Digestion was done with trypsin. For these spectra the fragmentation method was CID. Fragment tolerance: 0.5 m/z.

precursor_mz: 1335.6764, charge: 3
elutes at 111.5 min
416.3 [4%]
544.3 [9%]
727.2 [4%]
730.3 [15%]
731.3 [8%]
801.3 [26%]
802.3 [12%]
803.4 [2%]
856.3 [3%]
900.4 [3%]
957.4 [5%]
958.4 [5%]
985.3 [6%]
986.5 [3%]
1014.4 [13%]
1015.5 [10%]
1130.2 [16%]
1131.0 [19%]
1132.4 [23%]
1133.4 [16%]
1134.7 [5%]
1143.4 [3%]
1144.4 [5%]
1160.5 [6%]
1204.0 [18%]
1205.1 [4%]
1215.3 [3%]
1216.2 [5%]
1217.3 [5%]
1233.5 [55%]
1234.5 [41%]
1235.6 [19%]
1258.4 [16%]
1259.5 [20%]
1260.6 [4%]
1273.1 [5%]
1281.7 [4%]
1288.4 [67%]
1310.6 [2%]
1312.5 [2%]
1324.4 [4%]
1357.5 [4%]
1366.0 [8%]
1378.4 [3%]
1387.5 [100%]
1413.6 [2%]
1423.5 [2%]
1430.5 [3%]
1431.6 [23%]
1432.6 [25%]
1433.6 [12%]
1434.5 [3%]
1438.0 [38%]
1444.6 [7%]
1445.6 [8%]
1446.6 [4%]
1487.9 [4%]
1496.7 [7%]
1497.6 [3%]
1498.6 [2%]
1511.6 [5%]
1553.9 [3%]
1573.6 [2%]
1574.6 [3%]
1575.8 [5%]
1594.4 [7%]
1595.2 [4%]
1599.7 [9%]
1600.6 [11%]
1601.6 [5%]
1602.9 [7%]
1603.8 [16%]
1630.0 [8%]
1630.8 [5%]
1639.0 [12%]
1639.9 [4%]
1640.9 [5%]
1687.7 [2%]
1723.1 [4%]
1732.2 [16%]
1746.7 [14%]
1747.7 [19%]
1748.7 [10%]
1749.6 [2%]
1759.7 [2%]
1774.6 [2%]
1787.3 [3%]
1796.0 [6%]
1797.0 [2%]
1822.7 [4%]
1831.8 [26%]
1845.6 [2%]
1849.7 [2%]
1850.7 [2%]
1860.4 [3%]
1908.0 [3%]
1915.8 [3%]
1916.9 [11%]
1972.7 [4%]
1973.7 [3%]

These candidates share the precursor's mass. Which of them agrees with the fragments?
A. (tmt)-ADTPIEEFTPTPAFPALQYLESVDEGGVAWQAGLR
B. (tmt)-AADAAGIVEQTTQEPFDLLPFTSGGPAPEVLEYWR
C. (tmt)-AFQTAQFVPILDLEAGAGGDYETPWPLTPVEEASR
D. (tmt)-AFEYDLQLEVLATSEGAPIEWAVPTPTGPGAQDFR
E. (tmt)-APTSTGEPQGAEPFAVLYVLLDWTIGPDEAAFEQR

A: (tmt)-ADTPIEEFTPTPAFPALQYLESVDEGGVAWQAGLR. Matching the b and y ions to the spectrum gives 24 for A, 9 for B, 2 for C, 5 for D and 3 for E.

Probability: 99%
Assignments: 544.3: y5 | 727.2: b5 | 730.3: y6 | 731.3: y6 iso1 | 801.3: y7 | 802.3: y7 iso1 | 856.3: b6 | 900.4: y8 | 957.4: y9 | 985.3: b7 | 1014.4: y10 | 1015.5: y10 iso1 | 1130.2: y21++ | 1132.4: b8 | 1133.4: b8 iso1 | 1143.4: y11 | 1204.0: y22++ | 1233.5: b9 | 1234.5: b9 iso1 | 1258.4: y12 | 1312.5: b10-H2O | 1357.5: y13 | 1413.6: b11-H2O | 1431.6: b11 | 1432.6: b11 iso1 | 1444.6: y14 | 1445.6: y14 iso1 | 1573.6: y15 | 1599.7: b13 | 1600.6: b13 iso1 | 1746.7: b14 | 1831.8: y17-H2O | 1915.8: b34++